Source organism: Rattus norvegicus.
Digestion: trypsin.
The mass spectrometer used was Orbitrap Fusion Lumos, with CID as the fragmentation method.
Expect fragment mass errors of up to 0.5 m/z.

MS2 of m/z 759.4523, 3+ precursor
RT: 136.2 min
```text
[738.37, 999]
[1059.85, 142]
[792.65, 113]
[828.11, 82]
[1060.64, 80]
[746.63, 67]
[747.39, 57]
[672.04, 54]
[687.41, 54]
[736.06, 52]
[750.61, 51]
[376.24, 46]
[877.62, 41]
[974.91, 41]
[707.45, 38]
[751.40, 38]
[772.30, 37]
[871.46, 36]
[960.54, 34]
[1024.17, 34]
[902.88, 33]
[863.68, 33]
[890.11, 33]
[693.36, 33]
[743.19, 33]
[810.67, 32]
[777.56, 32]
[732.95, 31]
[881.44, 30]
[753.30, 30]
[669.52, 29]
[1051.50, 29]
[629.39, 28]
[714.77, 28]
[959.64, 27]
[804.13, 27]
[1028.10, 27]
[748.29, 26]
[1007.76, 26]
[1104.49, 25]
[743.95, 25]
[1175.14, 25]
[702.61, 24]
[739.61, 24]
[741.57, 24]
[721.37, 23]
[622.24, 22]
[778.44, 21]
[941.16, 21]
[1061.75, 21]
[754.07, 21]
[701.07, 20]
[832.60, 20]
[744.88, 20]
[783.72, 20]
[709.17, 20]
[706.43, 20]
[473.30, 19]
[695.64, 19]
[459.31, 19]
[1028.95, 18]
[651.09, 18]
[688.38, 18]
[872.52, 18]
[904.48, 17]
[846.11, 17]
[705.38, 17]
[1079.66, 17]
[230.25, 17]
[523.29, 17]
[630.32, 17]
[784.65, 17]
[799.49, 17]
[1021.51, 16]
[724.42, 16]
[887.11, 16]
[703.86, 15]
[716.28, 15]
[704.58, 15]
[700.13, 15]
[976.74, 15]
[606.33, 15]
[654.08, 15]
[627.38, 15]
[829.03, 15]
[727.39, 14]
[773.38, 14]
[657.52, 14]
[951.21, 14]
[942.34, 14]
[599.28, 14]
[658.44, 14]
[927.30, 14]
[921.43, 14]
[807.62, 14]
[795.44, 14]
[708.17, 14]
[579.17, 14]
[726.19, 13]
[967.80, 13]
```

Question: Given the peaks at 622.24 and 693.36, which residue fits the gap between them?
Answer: The residue mass of alanine (A) is 71.04, which matches the gap of 71.12.

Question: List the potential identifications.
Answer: [TMT6plex]-VLVEK[TMT6plex]EGEAGIAVM[Oxidation]K[TMT6plex] (confidence 99%)

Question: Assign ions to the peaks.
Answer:
y1: 376.24
y3: 622.24
b8++: 672.04
y4: 693.36
b9++: 707.45
b10++: 736.06
b11++: 792.65
y11++: 804.13
b12++: 828.11
b13++: 877.62

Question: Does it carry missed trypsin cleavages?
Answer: 1 left uncut: after K5.

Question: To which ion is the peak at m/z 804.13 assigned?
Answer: m/z 804.13 corresponds to y11++, i.e. the last 11 residues (KEGEAGIAVMK), charge 2+.

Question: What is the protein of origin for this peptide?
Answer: Enoyl-CoA delta isomerase 1, mitochondrial (Eci1, P23965), residues 34 to 48 (shared; other genes: 1).

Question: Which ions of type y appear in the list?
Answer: y1, y3, y4 and y11.